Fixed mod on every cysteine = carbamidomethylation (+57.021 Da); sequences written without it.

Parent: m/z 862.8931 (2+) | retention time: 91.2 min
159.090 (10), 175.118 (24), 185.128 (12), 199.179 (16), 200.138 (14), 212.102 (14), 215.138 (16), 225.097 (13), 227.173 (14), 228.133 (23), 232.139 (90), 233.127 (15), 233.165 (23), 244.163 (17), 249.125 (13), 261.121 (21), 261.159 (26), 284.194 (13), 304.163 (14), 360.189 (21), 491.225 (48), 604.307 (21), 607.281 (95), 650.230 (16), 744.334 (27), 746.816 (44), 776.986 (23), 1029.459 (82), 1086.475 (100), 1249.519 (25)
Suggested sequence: IFNTYGPGMHPYDGR (very high)
Mods: none
Matched intensity: 58%
Neutral mass: 1723.772 Da
Fragment annotation: y1 at 175.118, int GPG at 212.102, y2 at 232.139, int PY-CO at 233.127, a2 at 233.165, int PY at 261.121, b2 at 261.159, y5 at 607.281, y6 at 744.334, y9 at 1029.459, y10 at 1086.475

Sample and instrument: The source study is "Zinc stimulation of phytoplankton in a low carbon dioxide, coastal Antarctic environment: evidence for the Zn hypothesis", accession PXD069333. Cleavage enzyme: trypsin. Data were collected on Orbitrap Fusion.